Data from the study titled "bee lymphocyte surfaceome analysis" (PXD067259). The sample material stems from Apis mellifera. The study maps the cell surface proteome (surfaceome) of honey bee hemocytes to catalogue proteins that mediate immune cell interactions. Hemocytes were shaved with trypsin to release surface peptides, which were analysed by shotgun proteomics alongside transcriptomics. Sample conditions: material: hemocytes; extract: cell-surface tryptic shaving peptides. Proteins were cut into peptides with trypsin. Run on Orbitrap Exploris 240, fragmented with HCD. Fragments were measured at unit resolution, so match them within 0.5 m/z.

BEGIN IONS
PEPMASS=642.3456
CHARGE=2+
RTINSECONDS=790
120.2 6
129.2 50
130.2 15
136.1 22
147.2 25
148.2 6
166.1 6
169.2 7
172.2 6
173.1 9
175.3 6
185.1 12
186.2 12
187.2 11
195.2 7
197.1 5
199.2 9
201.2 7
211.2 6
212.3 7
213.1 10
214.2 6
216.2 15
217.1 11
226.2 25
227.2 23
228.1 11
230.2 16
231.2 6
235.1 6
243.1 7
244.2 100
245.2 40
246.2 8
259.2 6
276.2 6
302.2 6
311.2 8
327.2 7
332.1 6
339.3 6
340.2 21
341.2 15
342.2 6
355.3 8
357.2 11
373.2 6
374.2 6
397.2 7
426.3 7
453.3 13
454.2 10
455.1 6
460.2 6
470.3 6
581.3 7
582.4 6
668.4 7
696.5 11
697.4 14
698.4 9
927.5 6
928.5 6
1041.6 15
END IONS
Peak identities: 129.2 = b(2) or y(1)-H2O; 147.2 = y(1); 216.2 = a(3); 226.2 = b(3)-H2O; 244.2 = y(2); 339.3 = y(3)-H2O; 355.3 = b(4)-H2O; 357.2 = y(3); 373.2 = b(4); 453.3 = y(4)-NH3; 460.2 = b(5); 470.3 = y(4); 668.4 = b(7)-NH3; 696.5 = y(6); 927.5 = b(9)
ID: AGDESKPELLPK
Est. probability: 0.99
PTMs: none
Chemical formula: C56H94N14O20
Precursor error: -0.2 ppm
Share of listed intensity explained: 38%
Bond coverage: 7 of 11
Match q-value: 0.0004
Measured neutral mass: 1282.677 Da
Residues whose order the peaks leave open: A1-E4, P7-E8